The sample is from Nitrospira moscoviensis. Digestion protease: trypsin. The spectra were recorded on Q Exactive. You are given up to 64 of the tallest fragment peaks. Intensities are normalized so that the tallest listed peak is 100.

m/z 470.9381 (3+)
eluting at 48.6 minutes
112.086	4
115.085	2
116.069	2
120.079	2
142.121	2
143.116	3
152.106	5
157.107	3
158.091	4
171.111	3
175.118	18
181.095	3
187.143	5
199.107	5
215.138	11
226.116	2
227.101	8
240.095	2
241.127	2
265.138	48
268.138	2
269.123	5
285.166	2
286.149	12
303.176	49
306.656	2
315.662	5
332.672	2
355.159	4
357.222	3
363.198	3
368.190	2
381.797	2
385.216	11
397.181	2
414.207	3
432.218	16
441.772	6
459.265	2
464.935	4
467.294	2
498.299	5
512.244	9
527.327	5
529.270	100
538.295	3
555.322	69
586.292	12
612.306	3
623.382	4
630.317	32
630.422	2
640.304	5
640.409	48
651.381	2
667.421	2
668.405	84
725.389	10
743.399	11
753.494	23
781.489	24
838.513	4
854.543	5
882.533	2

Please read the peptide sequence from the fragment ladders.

The precursor ion at m/z 470.9381 carries charge 3+, so its neutral mass is 1409.792 Da.

Take water plus a proton (19.018) as the start and read the y series from the C-terminus:
y1 175.118: +156.100 = R
y2 303.176: +128.058 = Q
y3 432.218: +129.042 = E
y4 529.270: +97.052 = P
y5 630.317: +101.047 = T
y6 743.399: +113.082 = L/I
Step from the final y ion to the whole peptide (MH+): 667.40 = a stretch of undetermined residues

b ions, from the N-terminus, starting at a proton (1.007):
b2 286.149: +285.142 = maybe E + R, or V + W; order not shown
b3 385.216: +99.067 = V
b4 498.299: +113.083 = L/I
b5 555.322: +57.023 = G
b6 668.405: +113.083 = L/I
b7 781.489: +113.084 = L/I
b8 882.533: +101.044 = T

Putting the steps together: (285.142 Da)VLGLLTPEQR. This is not a full sequence. L is written for L/I.

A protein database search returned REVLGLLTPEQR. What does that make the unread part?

RE weighs 285.144, for the gap of 285.142.
Whole peptide: calculated 1409.799 Da, measured 1409.792.

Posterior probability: 99%
Ions assigned: 175.12 y1, 303.18 y2, 432.22 y3, 529.27 y4, 265.14 y4^2, 630.32 y5, 315.66 y5^2, 743.40 y6, 286.15 b2, 385.22 b3, 498.30 b4, 555.32 b5, 668.41 b6, 781.49 b7, 882.53 b8, 441.77 b8^2, 157.11 y1-H2O, 158.09 y1-NH3, 285.17 y2-H2O, 414.21 y3-H2O, 512.24 y4-NH3, 612.31 y5-H2O, 306.66 y5-H2O^2, 725.39 y6-H2O, 363.20 y6-H2O^2, 268.14 b2-H2O, 269.12 b2-NH3, 368.19 b3-NH3, 538.30 b5-NH3, 651.38 b6-NH3, 357.22 a3, 527.33 a5, 640.41 a6, 753.49 a7, 854.54 a8, 464.94 precursor-H2O^3, 143.12 internal LG-CO, 171.11 internal LG, 181.10 internal TP-H2O, 187.14 internal LT-CO, 199.11 internal TP, 215.14 internal LT, 227.10 internal PE, 355.16 internal PEQ, 112.09 imm(R-NH3)